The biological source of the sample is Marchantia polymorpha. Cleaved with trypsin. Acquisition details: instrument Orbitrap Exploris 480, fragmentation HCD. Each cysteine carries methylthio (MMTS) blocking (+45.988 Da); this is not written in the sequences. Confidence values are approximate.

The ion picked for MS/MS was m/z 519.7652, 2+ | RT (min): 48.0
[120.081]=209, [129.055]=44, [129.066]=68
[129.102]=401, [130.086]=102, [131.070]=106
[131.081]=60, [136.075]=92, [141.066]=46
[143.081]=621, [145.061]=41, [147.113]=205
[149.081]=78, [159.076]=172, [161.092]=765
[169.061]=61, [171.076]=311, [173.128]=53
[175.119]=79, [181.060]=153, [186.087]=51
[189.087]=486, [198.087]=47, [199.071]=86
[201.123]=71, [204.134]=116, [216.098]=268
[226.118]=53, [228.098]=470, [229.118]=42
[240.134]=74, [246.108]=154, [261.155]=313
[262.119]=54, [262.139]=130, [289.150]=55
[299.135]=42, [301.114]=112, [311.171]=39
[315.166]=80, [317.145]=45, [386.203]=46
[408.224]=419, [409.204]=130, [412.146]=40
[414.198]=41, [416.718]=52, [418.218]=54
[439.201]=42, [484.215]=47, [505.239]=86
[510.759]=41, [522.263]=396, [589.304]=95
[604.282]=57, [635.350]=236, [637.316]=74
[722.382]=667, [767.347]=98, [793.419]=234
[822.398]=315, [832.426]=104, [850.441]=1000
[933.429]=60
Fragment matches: {"y1 +K": 147.113, "y2 +G": 204.134, "y3 +G": 261.155, "y4 +F": 408.224, "y5 +N": 522.263, "y6 +L": 635.350, "y7 +S": 722.382, "y8 +A": 793.419, "y9 +G": 850.441, "b2 +ST": 189.087, "b3 +G": 246.108, "b4 +A": 317.145, "y1-H2O": 129.102, "y1-NH3": 130.086, "y5-NH3": 505.239, "y9-H2O": 832.426, "y9-H2O 2+": 416.718, "b2-H2O": 171.076, "b3-H2O": 228.098, "b4-H2O": 299.135, "a2": 161.092, "a4": 289.150, "precursor-H2O 2+": 510.759, "GA internal": 129.066, "TG-CO internal": 131.081, "TG-H2O internal": 141.066, "TG internal": 159.076, "SL-CO internal": 173.128, "GAS-H2O internal": 198.087, "SL internal": 201.123, "GAS internal": 216.098, "NF internal": 262.119, "SLN internal": 315.166, "ASLN internal": 386.203, "immonium F": 120.081}
Best candidate: STGASLNFGGK
Confidence: 99%
Formula: C44H71N13O16
Precursor mass error: +1.6 ppm
Cleavages seen: 9 of 10
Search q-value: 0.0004
Organism: Marchantia polymorpha
Measured neutral mass: 1037.516 Da